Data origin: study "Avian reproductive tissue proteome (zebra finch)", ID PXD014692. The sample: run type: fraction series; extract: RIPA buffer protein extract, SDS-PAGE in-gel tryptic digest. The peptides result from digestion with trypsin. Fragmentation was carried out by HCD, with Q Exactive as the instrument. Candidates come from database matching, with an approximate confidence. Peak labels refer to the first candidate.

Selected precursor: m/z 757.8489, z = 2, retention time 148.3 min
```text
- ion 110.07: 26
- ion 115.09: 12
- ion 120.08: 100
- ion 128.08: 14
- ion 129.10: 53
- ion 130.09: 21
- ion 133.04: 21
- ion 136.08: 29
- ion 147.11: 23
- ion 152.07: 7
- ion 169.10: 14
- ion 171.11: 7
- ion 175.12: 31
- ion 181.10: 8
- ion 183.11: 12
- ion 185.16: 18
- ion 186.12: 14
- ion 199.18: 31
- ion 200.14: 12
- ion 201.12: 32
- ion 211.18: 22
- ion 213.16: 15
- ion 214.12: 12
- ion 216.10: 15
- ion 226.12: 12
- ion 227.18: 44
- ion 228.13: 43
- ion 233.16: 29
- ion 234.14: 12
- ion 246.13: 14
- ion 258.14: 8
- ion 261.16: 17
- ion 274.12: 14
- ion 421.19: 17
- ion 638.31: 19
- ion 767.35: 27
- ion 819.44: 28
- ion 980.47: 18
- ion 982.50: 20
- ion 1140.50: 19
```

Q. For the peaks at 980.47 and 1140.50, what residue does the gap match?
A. Delta = 160.03; match: cysteine (C) with carbamidomethylation (residue mass 160.03).

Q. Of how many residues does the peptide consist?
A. 14 residues long.

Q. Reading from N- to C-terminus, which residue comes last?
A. Lysine (K)

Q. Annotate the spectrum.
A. immonium F at 120.08; y1-18 at 129.10; b3 at 228.13; y7 at 767.35; y1 at 147.11; y1-17 at 130.09; immonium C(cam) at 133.04; y6 at 638.31; y10 at 1140.50; y9 at 980.47; internal LFC(+57.02) at 421.19; y2 at 234.14; a3 at 200.14

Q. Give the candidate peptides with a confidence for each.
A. GGLFC(+57.02)NVEGAFESK
Conf.: very high, 99%

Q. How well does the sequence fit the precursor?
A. The calculated m/z is 757.8508, so the error is -2.6 ppm.

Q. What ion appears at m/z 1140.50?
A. You are looking at y10 at m/z 1140.50, which corresponds to the last 10 residues (CNVEGAFESK), charge 1+.

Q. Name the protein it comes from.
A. Dihydropyrimidinase like 3 (DPYSL3, A0A674GBX1), residues 30 to 43.